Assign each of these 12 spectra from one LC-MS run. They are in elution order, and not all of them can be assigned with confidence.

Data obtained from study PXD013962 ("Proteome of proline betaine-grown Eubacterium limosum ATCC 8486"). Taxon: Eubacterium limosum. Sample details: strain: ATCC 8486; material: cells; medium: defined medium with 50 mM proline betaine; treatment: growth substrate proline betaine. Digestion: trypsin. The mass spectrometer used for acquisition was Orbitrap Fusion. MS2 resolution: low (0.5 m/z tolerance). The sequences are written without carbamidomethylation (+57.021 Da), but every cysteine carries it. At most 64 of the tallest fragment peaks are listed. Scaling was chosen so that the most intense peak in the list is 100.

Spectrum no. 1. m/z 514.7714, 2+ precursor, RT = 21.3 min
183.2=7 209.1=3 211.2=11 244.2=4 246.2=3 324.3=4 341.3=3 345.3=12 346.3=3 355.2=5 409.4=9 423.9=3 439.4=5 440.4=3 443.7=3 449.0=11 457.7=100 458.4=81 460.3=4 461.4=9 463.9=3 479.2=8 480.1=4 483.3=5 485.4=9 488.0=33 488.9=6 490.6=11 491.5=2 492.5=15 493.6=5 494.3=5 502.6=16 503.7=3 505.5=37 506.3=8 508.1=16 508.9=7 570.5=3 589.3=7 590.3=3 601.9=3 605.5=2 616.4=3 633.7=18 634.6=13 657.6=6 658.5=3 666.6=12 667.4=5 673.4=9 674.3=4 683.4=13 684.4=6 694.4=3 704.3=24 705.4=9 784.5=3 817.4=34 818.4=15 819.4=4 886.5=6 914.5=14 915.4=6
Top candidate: LPIDEDTPK via the M+1 peak - very strong, 99%
Modified residues: none; Monoisotopic mass: 1026.5233 Da; Explained intensity: 48%; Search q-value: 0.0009
Fragment ions:
183.2=7[a2] 209.1=3[?] 211.2=11[b2] 244.2=4[y2] 246.2=3[?] 324.3=4[b3] 341.3=3[?] 345.3=12[y3] 346.3=3[?] 355.2=5[?] 409.4=9[y7++] 423.9=3[?] 439.4=5[b4] 440.4=3[?] 443.7=3[?] 449.0=11[y8-H2O++] 457.7=100[y8++] 458.4=81[?] 460.3=4[y4] 461.4=9[?] 463.9=3[?] 479.2=8[?] 480.1=4[?] 483.3=5[?] 485.4=9[?] 488.0=33[?] 488.9=6[?] 490.6=11[?] 491.5=2[?] 492.5=15[?] 493.6=5[?] 494.3=5[?] 502.6=16[?] 503.7=3[?] 505.5=37[precursor-H2O++] 506.3=8[?] 508.1=16[?] 508.9=7[?] 570.5=3[?] 589.3=7[y5] 590.3=3[y5 isotope] 601.9=3[?] 605.5=2[?] 616.4=3[?] 633.7=18[?] 634.6=13[?] 657.6=6[?] 658.5=3[?] 666.6=12[?] 667.4=5[?] 673.4=9[?] 674.3=4[?] 683.4=13[b6] 684.4=6[b6 isotope] 694.4=3[?] 704.3=24[y6] 705.4=9[y6 isotope] 784.5=3[b7] 817.4=34[y7] 818.4=15[y7 isotope] 819.4=4[?] 886.5=6[?] 914.5=14[y8] 915.4=6[y8 isotope]

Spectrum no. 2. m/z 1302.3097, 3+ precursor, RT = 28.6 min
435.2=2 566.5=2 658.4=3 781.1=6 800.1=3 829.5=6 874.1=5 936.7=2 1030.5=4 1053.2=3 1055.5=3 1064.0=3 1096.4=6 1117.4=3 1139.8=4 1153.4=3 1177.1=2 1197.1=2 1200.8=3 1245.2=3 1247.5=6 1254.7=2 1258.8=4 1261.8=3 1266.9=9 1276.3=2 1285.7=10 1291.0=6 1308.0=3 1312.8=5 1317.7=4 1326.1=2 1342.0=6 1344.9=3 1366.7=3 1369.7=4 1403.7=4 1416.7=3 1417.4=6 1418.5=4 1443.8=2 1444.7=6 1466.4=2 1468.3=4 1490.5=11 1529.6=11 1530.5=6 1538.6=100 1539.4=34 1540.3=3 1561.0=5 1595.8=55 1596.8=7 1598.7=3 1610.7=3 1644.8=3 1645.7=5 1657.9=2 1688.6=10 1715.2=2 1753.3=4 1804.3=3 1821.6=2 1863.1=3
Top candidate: LSVTQSVNPPTEASTNSSSGN(+0.98)VSVAGDSLSGQYTVHVVK - weak, 60%; alternatively LSVTQSVNPPTEASTN(+0.98)SSSGNVSVAGDSLSGQYTVHVVK - very weak, 20%
The doubt is over which residue is modified.
Fragment ions (best match):
435.2=2[?] 566.5=2[?] 658.4=3[?] 781.1=6[y15++] 800.1=3[?] 829.5=6[b8] 874.1=5[y17++] 936.7=2[?] 1030.5=4[?] 1053.2=3[y21++] 1055.5=3[?] 1064.0=3[?] 1096.4=6[?] 1117.4=3[?] 1139.8=4[?] 1153.4=3[?] 1177.1=2[?] 1197.1=2[?] 1200.8=3[?] 1245.2=3[?] 1247.5=6[?] 1254.7=2[?] 1258.8=4[?] 1261.8=3[?] 1266.9=9[?] 1276.3=2[?] 1285.7=10[b27-H2O++] 1291.0=6[?] 1308.0=3[?] 1312.8=5[?] 1317.7=4[y12] 1326.1=2[?] 1342.0=6[?] 1344.9=3[?] 1366.7=3[?] 1369.7=4[?] 1403.7=4[?] 1416.7=3[?] 1417.4=6[?] 1418.5=4[?] 1443.8=2[?] 1444.7=6[?] 1466.4=2[?] 1468.3=4[?] 1490.5=11[y30++] 1529.6=11[y31-H2O++] 1530.5=6[?] 1538.6=100[y31++] 1539.4=34[?] 1540.3=3[?] 1561.0=5[y15] 1595.8=55[y32++] 1596.8=7[?] 1598.7=3[?] 1610.7=3[?] 1644.8=3[?] 1645.7=5[?] 1657.9=2[?] 1688.6=10[y34++] 1715.2=2[?] 1753.3=4[?] 1804.3=3[?] 1821.6=2[?] 1863.1=3[?]

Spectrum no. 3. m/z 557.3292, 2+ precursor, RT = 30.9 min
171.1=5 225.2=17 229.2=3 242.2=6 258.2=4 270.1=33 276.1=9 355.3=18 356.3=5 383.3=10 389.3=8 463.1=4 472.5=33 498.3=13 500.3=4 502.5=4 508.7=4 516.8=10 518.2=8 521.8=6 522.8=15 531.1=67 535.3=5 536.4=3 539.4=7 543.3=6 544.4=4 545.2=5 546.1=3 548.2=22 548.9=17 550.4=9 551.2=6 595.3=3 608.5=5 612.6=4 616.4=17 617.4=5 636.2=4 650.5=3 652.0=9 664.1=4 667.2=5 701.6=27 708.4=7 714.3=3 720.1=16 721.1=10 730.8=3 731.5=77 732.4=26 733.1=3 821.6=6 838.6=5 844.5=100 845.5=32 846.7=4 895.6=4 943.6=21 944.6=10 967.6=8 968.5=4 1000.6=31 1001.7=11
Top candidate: IGVIN(+0.98)NLLEK - strong, 95%; alternatively IGVINN(+0.98)LLEK - very weak, 5%
The doubt is over which residue is modified.
Modified residues: deamidation on N5; Monoisotopic mass: 1112.6441 Da; Explained intensity: 62%; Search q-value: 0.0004; Source protein: Phosphoglycerate kinase (pgk, A0ABT5URA6); Protein positions: 204-213
Fragment ions (best match):
171.1=5[b2] 225.2=17[?] 229.2=3[?] 242.2=6[a3] 258.2=4[y2-H2O] 270.1=33[b3] 276.1=9[y2] 355.3=18[a4] 356.3=5[?] 383.3=10[b4] 389.3=8[y3] 463.1=4[?] 472.5=33[y8++] 498.3=13[b5] 500.3=4[?] 502.5=4[y4] 508.7=4[?] 516.8=10[?] 518.2=8[?] 521.8=6[?] 522.8=15[?] 531.1=67[?] 535.3=5[?] 536.4=3[?] 539.4=7[?] 543.3=6[?] 544.4=4[?] 545.2=5[?] 546.1=3[?] 548.2=22[precursor-H2O++] 548.9=17[?] 550.4=9[?] 551.2=6[?] 595.3=3[b6-NH3] 608.5=5[?] 612.6=4[?] 616.4=17[y5] 617.4=5[y5 isotope] 636.2=4[?] 650.5=3[?] 652.0=9[?] 664.1=4[?] 667.2=5[?] 701.6=27[?] 708.4=7[b7-NH3] 714.3=3[?] 720.1=16[?] 721.1=10[?] 730.8=3[?] 731.5=77[y6] 732.4=26[y6 isotope] 733.1=3[?] 821.6=6[?] 838.6=5[b8] 844.5=100[y7] 845.5=32[y7 isotope] 846.7=4[?] 895.6=4[?] 943.6=21[y8] 944.6=10[y8 isotope] 967.6=8[b9] 968.5=4[b9 isotope] 1000.6=31[y9] 1001.7=11[y9 isotope]

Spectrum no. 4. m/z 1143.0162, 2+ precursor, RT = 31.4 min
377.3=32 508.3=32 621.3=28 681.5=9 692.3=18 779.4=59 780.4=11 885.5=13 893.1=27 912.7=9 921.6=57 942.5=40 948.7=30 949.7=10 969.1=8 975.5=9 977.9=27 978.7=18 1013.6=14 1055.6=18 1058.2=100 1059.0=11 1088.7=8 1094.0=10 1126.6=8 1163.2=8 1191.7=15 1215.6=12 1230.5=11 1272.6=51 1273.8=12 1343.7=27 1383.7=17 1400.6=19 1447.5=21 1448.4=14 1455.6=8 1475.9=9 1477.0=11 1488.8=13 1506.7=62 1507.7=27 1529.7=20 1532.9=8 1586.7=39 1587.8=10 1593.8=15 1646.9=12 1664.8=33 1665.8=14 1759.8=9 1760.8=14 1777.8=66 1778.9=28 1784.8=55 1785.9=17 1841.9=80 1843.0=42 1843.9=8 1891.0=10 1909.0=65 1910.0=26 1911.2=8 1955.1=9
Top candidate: VACIGPTGEQGCLYSAIMN(+0.98)DK - strong, 90%
Modified residues: deamidation on N19; Monoisotopic mass: 2284.0174 Da; Explained intensity: 83%; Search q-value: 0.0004
Fragment ions:
377.3=32[y3] 508.3=32[y4] 621.3=28[y5] 681.5=9[b7-H2O] 692.3=18[y6] 779.4=59[y7] 780.4=11[y7 isotope] 885.5=13[b9] 893.1=27[y16++] 912.7=9[y17-H2O++] 921.6=57[y17++] 942.5=40[y8] 948.7=30[?] 949.7=10[?] 969.1=8[y18-H2O++] 975.5=9[?] 977.9=27[y18++] 978.7=18[?] 1013.6=14[b10] 1055.6=18[y9] 1058.2=100[y19++] 1059.0=11[?] 1088.7=8[?] 1094.0=10[?] 1126.6=8[?] 1163.2=8[?] 1191.7=15[?] 1215.6=12[y10] 1230.5=11[b12] 1272.6=51[y11] 1273.8=12[y11 isotope] 1343.7=27[b13] 1383.7=17[y12-NH3] 1400.6=19[y12] 1447.5=21[?] 1448.4=14[?] 1455.6=8[?] 1475.9=9[?] 1477.0=11[?] 1488.8=13[?] 1506.7=62[b14] 1507.7=27[b14 isotope] 1529.7=20[y13] 1532.9=8[?] 1586.7=39[y14] 1587.8=10[y14 isotope] 1593.8=15[b15] 1646.9=12[?] 1664.8=33[b16] 1665.8=14[b16 isotope] 1759.8=9[b17-H2O] 1760.8=14[?] 1777.8=66[b17] 1778.9=28[b17 isotope] 1784.8=55[y16] 1785.9=17[y16 isotope] 1841.9=80[y17] 1843.0=42[y17 isotope] 1843.9=8[?] 1891.0=10[?] 1909.0=65[b18] 1910.0=26[b18 isotope] 1911.2=8[?] 1955.1=9[y18]

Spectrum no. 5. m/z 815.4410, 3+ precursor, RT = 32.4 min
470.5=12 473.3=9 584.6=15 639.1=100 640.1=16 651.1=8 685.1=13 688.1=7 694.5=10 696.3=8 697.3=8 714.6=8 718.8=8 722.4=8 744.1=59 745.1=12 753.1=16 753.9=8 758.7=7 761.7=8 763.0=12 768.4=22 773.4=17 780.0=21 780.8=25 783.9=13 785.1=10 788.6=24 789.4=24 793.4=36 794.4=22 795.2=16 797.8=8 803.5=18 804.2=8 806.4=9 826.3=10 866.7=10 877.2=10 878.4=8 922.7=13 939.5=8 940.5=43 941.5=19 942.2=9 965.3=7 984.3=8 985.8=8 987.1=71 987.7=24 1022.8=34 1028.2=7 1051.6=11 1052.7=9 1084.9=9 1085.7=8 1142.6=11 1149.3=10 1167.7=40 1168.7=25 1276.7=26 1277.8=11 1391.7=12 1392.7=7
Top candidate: ALKAAGTVVQLDPQESADFLLEK via the M+1 peak - strong, 90%
Modified residues: none; Monoisotopic mass: 2442.3006 Da; Explained intensity: 37%; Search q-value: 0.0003; Source protein: Electron transfer flavoprotein small subunit (B2M23_01175, A0AAC9W1U6); Protein positions: 231-253
Fragment ions:
470.5=12[b10++] 473.3=9[?] 584.6=15[b12++] 639.1=100[y11++] 640.1=16[?] 651.1=8[?] 685.1=13[?] 688.1=7[?] 694.5=10[b8-H2O] 696.3=8[y12++] 697.3=8[?] 714.6=8[?] 718.8=8[?] 722.4=8[?] 744.1=59[y13-H2O++] 745.1=12[?] 753.1=16[?] 753.9=8[?] 758.7=7[?] 761.7=8[b15++] 763.0=12[?] 768.4=22[?] 773.4=17[?] 780.0=21[?] 780.8=25[?] 783.9=13[?] 785.1=10[?] 788.6=24[?] 789.4=24[?] 793.4=36[?] 794.4=22[?] 795.2=16[?] 797.8=8[?] 803.5=18[?] 804.2=8[?] 806.4=9[?] 826.3=10[?] 866.7=10[y15++] 877.2=10[?] 878.4=8[?] 922.7=13[y8] 939.5=8[b10] 940.5=43[?] 941.5=19[?] 942.2=9[?] 965.3=7[?] 984.3=8[?] 985.8=8[?] 987.1=71[?] 987.7=24[?] 1022.8=34[?] 1028.2=7[b20++] 1051.6=11[y9] 1052.7=9[?] 1084.9=9[b21++] 1085.7=8[?] 1142.6=11[?] 1149.3=10[b22++] 1167.7=40[b12] 1168.7=25[b12 isotope] 1276.7=26[y11] 1277.8=11[y11 isotope] 1391.7=12[y12] 1392.7=7[y12 isotope]

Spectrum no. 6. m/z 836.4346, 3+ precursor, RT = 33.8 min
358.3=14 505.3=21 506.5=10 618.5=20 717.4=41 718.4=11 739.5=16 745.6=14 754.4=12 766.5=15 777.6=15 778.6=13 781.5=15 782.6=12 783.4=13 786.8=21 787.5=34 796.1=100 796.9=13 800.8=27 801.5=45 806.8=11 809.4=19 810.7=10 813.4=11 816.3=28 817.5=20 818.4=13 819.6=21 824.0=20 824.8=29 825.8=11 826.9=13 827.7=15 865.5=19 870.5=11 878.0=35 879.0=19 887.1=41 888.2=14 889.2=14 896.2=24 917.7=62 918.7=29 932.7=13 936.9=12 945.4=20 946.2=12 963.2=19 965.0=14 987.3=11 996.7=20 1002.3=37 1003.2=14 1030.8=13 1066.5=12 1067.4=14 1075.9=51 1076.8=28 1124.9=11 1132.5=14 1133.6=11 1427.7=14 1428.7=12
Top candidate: ELINLANHN(+0.98)GGNDNITVVLFNPK - weak, 60%; alternatively ELINLANHNGGN(+0.98)DNITVVLFNPK - very weak, 20%; alternatively ELINLANHNGGNDN(+0.98)ITVVLFNPK - very weak, 10%
The doubt is over which residue is modified.
Fragment ions (best match):
358.3=14[y3] 505.3=21[y4] 506.5=10[?] 618.5=20[y5] 717.4=41[y6] 718.4=11[y6 isotope] 739.5=16[b14++] 745.6=14[?] 754.4=12[?] 766.5=15[?] 777.6=15[?] 778.6=13[?] 781.5=15[?] 782.6=12[?] 783.4=13[?] 786.8=21[?] 787.5=34[?] 796.1=100[b15++] 796.9=13[?] 800.8=27[?] 801.5=45[y15++] 806.8=11[?] 809.4=19[?] 810.7=10[?] 813.4=11[?] 816.3=28[?] 817.5=20[?] 818.4=13[?] 819.6=21[?] 824.0=20[?] 824.8=29[?] 825.8=11[?] 826.9=13[?] 827.7=15[?] 865.5=19[?] 870.5=11[y16++] 878.0=35[?] 879.0=19[?] 887.1=41[b17-H2O++] 888.2=14[?] 889.2=14[?] 896.2=24[b17++] 917.7=62[y8] 918.7=29[y8 isotope] 932.7=13[?] 936.9=12[?] 945.4=20[b18++] 946.2=12[?] 963.2=19[y18++] 965.0=14[?] 987.3=11[?] 996.7=20[?] 1002.3=37[b19++] 1003.2=14[?] 1030.8=13[y9] 1066.5=12[?] 1067.4=14[?] 1075.9=51[b20++] 1076.8=28[?] 1124.9=11[?] 1132.5=14[?] 1133.6=11[?] 1427.7=14[?] 1428.7=12[?]

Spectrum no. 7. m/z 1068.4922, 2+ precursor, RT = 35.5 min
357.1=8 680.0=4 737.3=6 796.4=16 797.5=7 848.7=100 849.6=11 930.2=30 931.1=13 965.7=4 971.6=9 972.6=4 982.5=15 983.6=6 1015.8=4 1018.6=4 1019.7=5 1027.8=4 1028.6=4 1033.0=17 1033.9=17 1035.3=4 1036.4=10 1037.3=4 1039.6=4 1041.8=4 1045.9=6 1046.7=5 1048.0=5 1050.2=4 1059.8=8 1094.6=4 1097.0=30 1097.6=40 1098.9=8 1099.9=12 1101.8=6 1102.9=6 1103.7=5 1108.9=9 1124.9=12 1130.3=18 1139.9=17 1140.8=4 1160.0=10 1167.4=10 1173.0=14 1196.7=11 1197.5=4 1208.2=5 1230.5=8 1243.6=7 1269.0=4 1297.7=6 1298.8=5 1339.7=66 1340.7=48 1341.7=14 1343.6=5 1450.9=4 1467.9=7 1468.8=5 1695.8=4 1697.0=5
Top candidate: unidentified

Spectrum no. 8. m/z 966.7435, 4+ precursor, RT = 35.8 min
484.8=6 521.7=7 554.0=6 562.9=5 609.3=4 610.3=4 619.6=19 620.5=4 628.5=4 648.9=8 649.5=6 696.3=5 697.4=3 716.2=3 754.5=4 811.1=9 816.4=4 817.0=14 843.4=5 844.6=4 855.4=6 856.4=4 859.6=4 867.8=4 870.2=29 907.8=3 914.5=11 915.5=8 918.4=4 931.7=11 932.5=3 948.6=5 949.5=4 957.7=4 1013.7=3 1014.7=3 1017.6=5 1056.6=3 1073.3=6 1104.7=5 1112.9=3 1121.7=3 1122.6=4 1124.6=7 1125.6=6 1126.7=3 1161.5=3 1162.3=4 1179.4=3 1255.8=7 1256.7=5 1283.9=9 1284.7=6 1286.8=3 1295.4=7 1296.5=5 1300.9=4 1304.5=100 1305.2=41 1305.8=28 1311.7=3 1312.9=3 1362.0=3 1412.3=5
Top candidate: HPYTWGLLSSLPSTDGGEETLNPIPGTPPDLIHPPR via the M+2 peak - moderate, 80%; alternatively HPYTWGLLSSLPSTDGGEETLN(+0.98)PIPGTPPDLIHPPR via the M+1 peak - very weak, 10%
The extra dalton could be deamidation or an isotope peak.
Source protein: ABC transporter ATP-binding protein (B2M23_02595, A0AAC9W220); Protein positions: 248-283
Fragment ions (best match):
484.8=6[?] 521.7=7[?] 554.0=6[?] 562.9=5[?] 609.3=4[?] 610.3=4[?] 619.6=19[y5] 620.5=4[y5 isotope] 628.5=4[?] 648.9=8[?] 649.5=6[?] 696.3=5[?] 697.4=3[?] 716.2=3[?] 754.5=4[?] 811.1=9[y15++] 816.4=4[?] 817.0=14[?] 843.4=5[?] 844.6=4[?] 855.4=6[b7] 856.4=4[?] 859.6=4[?] 867.8=4[?] 870.2=29[y25+++] 907.8=3[?] 914.5=11[?] 915.5=8[?] 918.4=4[?] 931.7=11[?] 932.5=3[?] 948.6=5[?] 949.5=4[?] 957.7=4[?] 1013.7=3[?] 1014.7=3[?] 1017.6=5[?] 1056.6=3[?] 1073.3=6[?] 1104.7=5[?] 1112.9=3[?] 1121.7=3[b21++] 1122.6=4[?] 1124.6=7[?] 1125.6=6[?] 1126.7=3[?] 1161.5=3[?] 1162.3=4[?] 1179.4=3[?] 1255.8=7[?] 1256.7=5[?] 1283.9=9[b24++] 1284.7=6[?] 1286.8=3[?] 1295.4=7[?] 1296.5=5[?] 1300.9=4[?] 1304.5=100[y25++] 1305.2=41[?] 1305.8=28[?] 1311.7=3[?] 1312.9=3[?] 1362.0=3[?] 1412.3=5[?]

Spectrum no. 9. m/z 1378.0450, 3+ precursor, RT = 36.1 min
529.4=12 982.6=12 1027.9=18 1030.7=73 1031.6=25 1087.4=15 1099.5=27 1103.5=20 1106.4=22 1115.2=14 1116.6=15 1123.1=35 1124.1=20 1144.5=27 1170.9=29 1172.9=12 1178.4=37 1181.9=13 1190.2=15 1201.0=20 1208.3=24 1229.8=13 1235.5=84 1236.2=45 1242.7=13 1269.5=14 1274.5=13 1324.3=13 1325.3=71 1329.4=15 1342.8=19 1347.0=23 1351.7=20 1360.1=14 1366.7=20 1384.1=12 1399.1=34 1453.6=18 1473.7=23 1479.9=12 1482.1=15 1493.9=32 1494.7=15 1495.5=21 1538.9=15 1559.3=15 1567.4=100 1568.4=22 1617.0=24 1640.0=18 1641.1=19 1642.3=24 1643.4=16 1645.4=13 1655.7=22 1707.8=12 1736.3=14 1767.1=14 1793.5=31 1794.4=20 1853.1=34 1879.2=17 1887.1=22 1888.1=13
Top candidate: QAIDGDTAQVGPQIAEHLN(+0.98)IPNISYAEDIKVEGDAVIVK - moderate, 65%; alternatively QAIDGDTAQVGPQIAEHLNIPN(+0.98)ISYAEDIKVEGDAVIVK - very weak, 10%
The doubt is over which residue is modified.
Fragment ions (best match):
529.4=12[y5] 982.6=12[?] 1027.9=18[?] 1030.7=73[y19++] 1031.6=25[?] 1087.4=15[y20++] 1099.5=27[?] 1103.5=20[?] 1106.4=22[?] 1115.2=14[?] 1116.6=15[?] 1123.1=35[?] 1124.1=20[?] 1144.5=27[?] 1170.9=29[y11] 1172.9=12[?] 1178.4=37[y33+++] 1181.9=13[?] 1190.2=15[b23-H2O++] 1201.0=20[y22++] 1208.3=24[?] 1229.8=13[?] 1235.5=84[?] 1236.2=45[?] 1242.7=13[b24++] 1269.5=14[y23++] 1274.5=13[?] 1324.3=13[b25++] 1325.3=71[y24-H2O++] 1329.4=15[?] 1342.8=19[?] 1347.0=23[?] 1351.7=20[?] 1360.1=14[b26++] 1366.7=20[a14] 1384.1=12[?] 1399.1=34[?] 1453.6=18[?] 1473.7=23[?] 1479.9=12[?] 1482.1=15[?] 1493.9=32[?] 1494.7=15[?] 1495.5=21[?] 1538.9=15[?] 1559.3=15[?] 1567.4=100[y29++] 1568.4=22[?] 1617.0=24[y30++] 1640.0=18[?] 1641.1=19[?] 1642.3=24[?] 1643.4=16[?] 1645.4=13[?] 1655.7=22[?] 1707.8=12[?] 1736.3=14[?] 1767.1=14[y33++] 1793.5=31[b34-H2O++] 1794.4=20[?] 1853.1=34[y35++] 1879.2=17[?] 1887.1=22[?] 1888.1=13[?]

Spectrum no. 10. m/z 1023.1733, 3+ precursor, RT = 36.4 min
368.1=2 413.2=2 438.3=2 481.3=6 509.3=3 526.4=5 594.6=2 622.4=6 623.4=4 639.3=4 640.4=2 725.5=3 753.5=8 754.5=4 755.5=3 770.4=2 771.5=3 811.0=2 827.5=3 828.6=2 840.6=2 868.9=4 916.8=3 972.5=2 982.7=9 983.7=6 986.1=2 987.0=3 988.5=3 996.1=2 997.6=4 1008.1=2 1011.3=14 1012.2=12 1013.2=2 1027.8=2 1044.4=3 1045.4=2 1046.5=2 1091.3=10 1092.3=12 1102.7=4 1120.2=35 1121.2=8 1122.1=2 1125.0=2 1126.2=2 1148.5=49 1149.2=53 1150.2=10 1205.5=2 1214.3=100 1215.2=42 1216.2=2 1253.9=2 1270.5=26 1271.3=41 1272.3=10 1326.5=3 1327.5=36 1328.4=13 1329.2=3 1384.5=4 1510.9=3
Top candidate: AGGNILIMGGCGPMGLGAVEYGLN(+0.98)FENKPK via the M+2 peak - weak, 45%; alternatively AGGNILIMGGCGPMGLGAVEYGLNFEN(+0.98)KPK via the M+2 peak - weak, 45%
Fragment ions (best match):
368.1=2[?] 413.2=2[b5] 438.3=2[?] 481.3=6[?] 509.3=3[b6-NH3] 526.4=5[b6] 594.6=2[?] 622.4=6[b7-NH3] 623.4=4[?] 639.3=4[b7] 640.4=2[b7 isotope] 725.5=3[?] 753.5=8[b8-NH3] 754.5=4[b8-NH3 isotope] 755.5=3[?] 770.4=2[b8] 771.5=3[?] 811.0=2[?] 827.5=3[b9] 828.6=2[?] 840.6=2[y15++] 868.9=4[y16++] 916.8=3[?] 972.5=2[?] 982.7=9[y18++] 983.7=6[?] 986.1=2[?] 987.0=3[?] 988.5=3[?] 996.1=2[?] 997.6=4[?] 1008.1=2[?] 1011.3=14[y19++] 1012.2=12[?] 1013.2=2[?] 1027.8=2[?] 1044.4=3[b11] 1045.4=2[?] 1046.5=2[?] 1091.3=10[y20++] 1092.3=12[?] 1102.7=4[?] 1120.2=35[y21++] 1121.2=8[?] 1122.1=2[?] 1125.0=2[?] 1126.2=2[?] 1148.5=49[y22++] 1149.2=53[?] 1150.2=10[?] 1205.5=2[?] 1214.3=100[y23++] 1215.2=42[?] 1216.2=2[?] 1253.9=2[?] 1270.5=26[y24++] 1271.3=41[?] 1272.3=10[?] 1326.5=3[?] 1327.5=36[y25++] 1328.4=13[?] 1329.2=3[?] 1384.5=4[?] 1510.9=3[?]

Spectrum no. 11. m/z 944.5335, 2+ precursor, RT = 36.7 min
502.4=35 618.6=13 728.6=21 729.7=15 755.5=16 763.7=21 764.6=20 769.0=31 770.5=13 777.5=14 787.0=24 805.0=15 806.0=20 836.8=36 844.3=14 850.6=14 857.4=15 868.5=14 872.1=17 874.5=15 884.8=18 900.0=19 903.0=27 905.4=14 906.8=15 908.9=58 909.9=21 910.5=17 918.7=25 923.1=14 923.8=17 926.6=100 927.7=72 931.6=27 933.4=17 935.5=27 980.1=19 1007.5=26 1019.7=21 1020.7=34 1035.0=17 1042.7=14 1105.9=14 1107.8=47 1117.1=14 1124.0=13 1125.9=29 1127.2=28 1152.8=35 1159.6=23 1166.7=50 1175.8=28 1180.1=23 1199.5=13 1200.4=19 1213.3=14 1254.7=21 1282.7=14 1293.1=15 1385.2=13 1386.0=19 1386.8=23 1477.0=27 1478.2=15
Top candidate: no peptide assigned

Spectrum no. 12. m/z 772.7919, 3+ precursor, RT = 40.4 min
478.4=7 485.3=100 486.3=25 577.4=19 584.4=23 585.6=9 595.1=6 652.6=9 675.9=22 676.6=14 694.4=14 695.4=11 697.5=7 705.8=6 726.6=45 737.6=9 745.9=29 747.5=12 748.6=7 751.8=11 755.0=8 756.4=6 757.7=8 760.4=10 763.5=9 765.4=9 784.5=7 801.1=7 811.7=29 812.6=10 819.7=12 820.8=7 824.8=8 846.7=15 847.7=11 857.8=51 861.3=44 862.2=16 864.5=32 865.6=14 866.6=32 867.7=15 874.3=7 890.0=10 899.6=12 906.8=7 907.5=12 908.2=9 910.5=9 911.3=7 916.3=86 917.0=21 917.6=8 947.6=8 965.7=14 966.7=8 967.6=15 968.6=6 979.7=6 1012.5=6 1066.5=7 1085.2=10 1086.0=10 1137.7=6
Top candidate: EAPVVVVAVTPQIIDSIVPQIK via the M+1 peak - very strong, 99%
Modified residues: none; Monoisotopic mass: 2314.3512 Da; Explained intensity: 63%; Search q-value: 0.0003; Source protein: Pyrroline-5-carboxylate reductase (proC, A0AAC9QS26); Protein positions: 62-83
Fragment ions:
478.4=7[?] 485.3=100[y4] 486.3=25[y4 isotope] 577.4=19[b6-H2O] 584.4=23[y5] 585.6=9[y5 isotope] 595.1=6[?] 652.6=9[b13++] 675.9=22[y12++] 676.6=14[?] 694.4=14[b7] 695.4=11[?] 697.5=7[y6] 705.8=6[?] 726.6=45[y13++] 737.6=9[?] 745.9=29[?] 747.5=12[b8-H2O] 748.6=7[b8-H2O isotope] 751.8=11[?] 755.0=8[?] 756.4=6[?] 757.7=8[?] 760.4=10[?] 763.5=9[?] 765.4=9[b8] 784.5=7[y7] 801.1=7[b16-H2O++] 811.7=29[y15++] 812.6=10[?] 819.7=12[?] 820.8=7[?] 824.8=8[?] 846.7=15[?] 847.7=11[?] 857.8=51[b17-H2O++] 861.3=44[y16++] 862.2=16[?] 864.5=32[b9] 865.6=14[b9 isotope] 866.6=32[b17++] 867.7=15[?] 874.3=7[?] 890.0=10[?] 899.6=12[y8] 906.8=7[?] 907.5=12[?] 908.2=9[?] 910.5=9[y17++] 911.3=7[?] 916.3=86[b18++] 917.0=21[?] 917.6=8[?] 947.6=8[b10-H2O] 965.7=14[b10] 966.7=8[b10 isotope] 967.6=15[?] 968.6=6[?] 979.7=6[?] 1012.5=6[?] 1066.5=7[?] 1085.2=10[?] 1086.0=10[?] 1137.7=6[?]